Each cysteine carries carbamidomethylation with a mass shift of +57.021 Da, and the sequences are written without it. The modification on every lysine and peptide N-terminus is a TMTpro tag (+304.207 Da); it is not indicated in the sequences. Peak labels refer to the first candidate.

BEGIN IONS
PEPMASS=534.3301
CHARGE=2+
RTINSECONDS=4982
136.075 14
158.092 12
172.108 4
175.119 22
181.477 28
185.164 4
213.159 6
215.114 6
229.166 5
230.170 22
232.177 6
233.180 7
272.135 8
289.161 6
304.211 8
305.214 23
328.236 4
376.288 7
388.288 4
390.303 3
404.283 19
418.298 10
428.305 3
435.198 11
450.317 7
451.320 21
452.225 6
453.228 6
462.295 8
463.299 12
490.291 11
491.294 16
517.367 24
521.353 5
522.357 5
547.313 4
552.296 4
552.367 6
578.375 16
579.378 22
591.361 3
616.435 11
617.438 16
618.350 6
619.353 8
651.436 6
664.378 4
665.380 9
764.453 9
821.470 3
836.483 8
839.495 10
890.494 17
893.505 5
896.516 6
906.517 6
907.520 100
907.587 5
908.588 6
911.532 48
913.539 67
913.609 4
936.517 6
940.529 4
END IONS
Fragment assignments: 175.119 is y1, 289.161 is y3, 452.225 is y4, 664.378 is y6, 404.283 is b1, 517.367 is b2, 616.435 is b3, 158.092 is y1-17, 215.114 is y2-17, 272.135 is y3-17, 435.198 is y4-17, 376.288 is a1, 136.075 is immonium Y, 305.214 is cleaved tag
Best candidate: VLVYGGR (almost certain, 98%)
Modified residues: only the fixed ones | Formula: C43[13C]7H83N11[15N]2O12 | Calculated monoisotopic mass: 1066.6460 Da | Mass error: -0.3 ppm | Backbone bonds with an ion: 5 of 6 | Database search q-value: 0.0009 | Measured neutral mass: 1066.646 Da | Order taken from the database: none

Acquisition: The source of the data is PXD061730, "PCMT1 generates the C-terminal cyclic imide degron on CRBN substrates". Species listed for the study: Homo sapiens and Mus musculus. Recorded for this sample: run type: fraction series; material: hippocampus; tmt channels: wild type and Crbn knockout mice (4 each); fraction: 4. Proteins were proteolysed with trypsin. Tandem mass spectra were obtained on Orbitrap Eclipse by means of HCD fragmentation.